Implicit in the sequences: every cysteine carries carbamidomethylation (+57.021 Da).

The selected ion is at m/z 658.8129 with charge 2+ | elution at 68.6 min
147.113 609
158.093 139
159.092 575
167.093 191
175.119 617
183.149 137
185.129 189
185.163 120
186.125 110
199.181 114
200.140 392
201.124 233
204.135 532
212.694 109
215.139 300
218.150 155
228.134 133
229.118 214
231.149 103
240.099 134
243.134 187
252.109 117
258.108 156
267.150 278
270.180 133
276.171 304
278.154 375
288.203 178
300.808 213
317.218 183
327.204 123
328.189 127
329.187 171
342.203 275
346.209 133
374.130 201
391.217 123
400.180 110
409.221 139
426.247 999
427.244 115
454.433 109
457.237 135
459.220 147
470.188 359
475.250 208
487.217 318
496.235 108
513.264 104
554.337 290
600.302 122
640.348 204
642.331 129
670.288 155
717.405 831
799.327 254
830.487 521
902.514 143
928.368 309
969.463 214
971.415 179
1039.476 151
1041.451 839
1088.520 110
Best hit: FKLEENYDMK
P(correct): 99%
Mods: none; Chemical formula: C59H89N13O19S; Theoretical neutral mass: 1315.6118 Da; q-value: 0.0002; Residues whose order the peaks leave open: F1-K2, N6-D8
Fragment assignments: y8 1041.451; y1 147.113; y2 278.154; y7 928.368; b2 276.171; y6 799.327; y5 670.288; b8 1039.476

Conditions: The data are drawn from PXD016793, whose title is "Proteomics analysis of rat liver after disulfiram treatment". The sample is from Rattus norvegicus. Liver homogenized in sodium deoxycholate buffer, reduced/alkylated (TCEP, chloroacetamide), trypsin digested, SDB-RPS StageTip cleanup; nanoLC C18 120 min gradient, Q Exactive HF-X DDA top20 HCD positive mode; MaxQuant LFQ. Conditions of this sample: strain: Sprague-Dawley; material: liver; treatment: disulfiram; dose: 100 mg/kg body weight; medium: standard diet; time: 12 weeks. The proteins underwent trypsin digestion. Fragmentation: HCD.